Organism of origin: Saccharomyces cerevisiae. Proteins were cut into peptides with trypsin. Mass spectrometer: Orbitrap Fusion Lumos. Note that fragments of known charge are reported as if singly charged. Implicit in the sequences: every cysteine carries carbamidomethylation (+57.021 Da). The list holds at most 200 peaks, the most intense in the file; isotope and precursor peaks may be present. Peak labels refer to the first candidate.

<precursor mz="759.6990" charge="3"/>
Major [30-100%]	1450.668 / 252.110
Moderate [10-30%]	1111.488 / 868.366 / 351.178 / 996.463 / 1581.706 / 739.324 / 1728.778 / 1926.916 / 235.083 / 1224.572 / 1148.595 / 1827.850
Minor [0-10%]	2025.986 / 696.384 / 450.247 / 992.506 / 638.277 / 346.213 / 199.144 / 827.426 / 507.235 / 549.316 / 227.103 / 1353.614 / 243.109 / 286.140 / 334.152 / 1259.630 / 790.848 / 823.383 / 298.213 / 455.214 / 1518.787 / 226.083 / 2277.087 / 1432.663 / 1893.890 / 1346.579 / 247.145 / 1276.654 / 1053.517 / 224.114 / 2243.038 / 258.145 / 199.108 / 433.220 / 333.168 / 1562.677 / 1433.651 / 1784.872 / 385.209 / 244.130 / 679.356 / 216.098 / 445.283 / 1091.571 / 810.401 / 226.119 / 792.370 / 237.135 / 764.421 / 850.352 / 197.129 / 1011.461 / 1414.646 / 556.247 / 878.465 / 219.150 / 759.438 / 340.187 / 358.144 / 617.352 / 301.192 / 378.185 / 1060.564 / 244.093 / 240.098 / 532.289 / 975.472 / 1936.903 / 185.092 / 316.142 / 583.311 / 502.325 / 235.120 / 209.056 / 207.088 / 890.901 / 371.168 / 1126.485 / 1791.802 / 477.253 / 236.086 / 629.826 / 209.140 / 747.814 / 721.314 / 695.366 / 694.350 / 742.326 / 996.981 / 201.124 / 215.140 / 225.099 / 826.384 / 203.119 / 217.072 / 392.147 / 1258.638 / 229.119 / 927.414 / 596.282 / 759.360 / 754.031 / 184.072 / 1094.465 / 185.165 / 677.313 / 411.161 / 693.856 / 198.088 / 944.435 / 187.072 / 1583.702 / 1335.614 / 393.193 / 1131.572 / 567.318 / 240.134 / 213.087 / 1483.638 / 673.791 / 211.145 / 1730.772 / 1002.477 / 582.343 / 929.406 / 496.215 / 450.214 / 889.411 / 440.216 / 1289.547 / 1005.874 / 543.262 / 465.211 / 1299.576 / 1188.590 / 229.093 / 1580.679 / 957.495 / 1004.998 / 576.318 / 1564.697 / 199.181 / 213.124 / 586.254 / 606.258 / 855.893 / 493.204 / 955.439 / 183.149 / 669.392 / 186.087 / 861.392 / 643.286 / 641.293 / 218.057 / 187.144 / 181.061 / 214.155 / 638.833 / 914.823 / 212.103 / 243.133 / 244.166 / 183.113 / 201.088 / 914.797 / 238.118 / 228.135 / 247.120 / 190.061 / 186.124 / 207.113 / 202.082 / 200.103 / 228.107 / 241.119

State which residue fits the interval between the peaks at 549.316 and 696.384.
Gap of 147.068 observed, consistent with residue mass 147.068 for phenylalanine (F).

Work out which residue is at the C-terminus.
R, arginine.

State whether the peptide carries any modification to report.
None to report.

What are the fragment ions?
- 184.072: internal GGS-H2O
- 199.108: internal PE-CO
- 199.144: internal VV
- 201.124: internal ID-CO
- 202.082: internal GGS
- 209.140: internal HV-CO
- 215.140: internal EI-CO
- 219.150: internal VF-CO
- 224.114: a2
- 227.103: internal PE
- 228.107: internal PE iso1
- 229.119: internal ID
- 235.083: b2-NH3
- 236.086: b2-NH3 iso1
- 237.135: internal HV
- 240.134: internal KE-H2O
- 243.133: internal EI
- 244.130: internal DK
- 247.145: internal VF
- 252.110: b2
- 258.145: internal KE
- 298.213: internal VVV
- 333.168: b3-H2O
- 334.152: b3-NH3
- 340.187: internal PEI
- 346.213: internal VVF
- 351.178: b3
- 358.144: internal MPE
- 378.185: internal VFM
- 393.193: y3
- 433.220: b4-NH3
- 445.283: internal VVVF
- 450.214: y4
- 450.247: b4
- 455.214: internal PEID
- 477.253: internal VVFM
- 507.235: y5
- 532.289: b5-NH3
- 549.316: b5
- 556.247: y10²⁺
- 583.311: internal PEIDK
- 638.277: y6
- 677.313: y12²⁺
- 679.356: b6-NH3
- 696.384: b6
- 721.314: y7-H2O
- 739.324: y7
- 754.031: parent-NH3³⁺
- 810.401: b7-NH3
- 827.426: b7
- 850.352: y8-H2O
- 855.893: y15-H2O²⁺
- 868.366: y8
- 996.463: y9
- 1053.517: b9
- 1094.465: y10-NH3
- 1111.488: y10
- 1148.595: b10-H2O
- 1224.572: y11
- 1335.614: y12-H2O
- 1353.614: y12
- 1432.663: y13-H2O
- 1450.668: y13
- 1564.697: y14-NH3
- 1581.706: y14
- 1728.778: y15
- 1926.916: y17
- 2025.986: y18
- 2277.087: parent

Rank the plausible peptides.
NHVVVFMPEIDKETMGGSMR (99%)

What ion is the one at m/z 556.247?
The signal at m/z 556.247 is annotated y10²⁺: the last 10 residues (DKETMGGSMR), charge 2+.